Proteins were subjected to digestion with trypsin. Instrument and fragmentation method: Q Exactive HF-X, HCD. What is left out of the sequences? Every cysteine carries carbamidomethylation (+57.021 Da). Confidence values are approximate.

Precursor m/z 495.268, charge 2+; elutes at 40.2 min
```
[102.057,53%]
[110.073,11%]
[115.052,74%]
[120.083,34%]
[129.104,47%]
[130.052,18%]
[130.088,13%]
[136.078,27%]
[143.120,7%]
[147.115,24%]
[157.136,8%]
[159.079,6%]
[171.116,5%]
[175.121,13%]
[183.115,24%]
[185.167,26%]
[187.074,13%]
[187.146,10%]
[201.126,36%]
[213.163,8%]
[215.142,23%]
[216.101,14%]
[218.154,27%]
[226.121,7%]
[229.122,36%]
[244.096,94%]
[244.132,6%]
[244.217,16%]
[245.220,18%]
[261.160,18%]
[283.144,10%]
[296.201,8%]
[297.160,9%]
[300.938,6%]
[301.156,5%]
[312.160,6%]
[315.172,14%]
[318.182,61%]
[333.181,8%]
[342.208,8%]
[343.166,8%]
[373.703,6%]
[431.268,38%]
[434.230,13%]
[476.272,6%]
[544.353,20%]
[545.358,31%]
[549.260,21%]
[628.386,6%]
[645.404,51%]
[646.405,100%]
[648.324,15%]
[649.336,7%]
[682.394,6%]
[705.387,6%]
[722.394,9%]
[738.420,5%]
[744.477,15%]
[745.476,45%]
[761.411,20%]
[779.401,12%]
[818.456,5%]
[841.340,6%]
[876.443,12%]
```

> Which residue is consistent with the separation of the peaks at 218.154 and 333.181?
Observed 115.027, residue mass 115.027, matched to asparagine (N) with deamidation.

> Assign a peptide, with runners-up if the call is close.
LDLVDTN(deam)AK
Conf.: 98%

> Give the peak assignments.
{"129.10": "y1-H2O", "130.09": "y1-NH3", "147.12": "y1", "201.13": "a2", "218.15": "y2", "229.12": "b2", "315.17": "y3-H2O", "333.18": "y3", "342.21": "b3", "434.23": "y4", "549.26": "y5", "648.32": "y6", "761.41": "y7", "876.44": "y8"}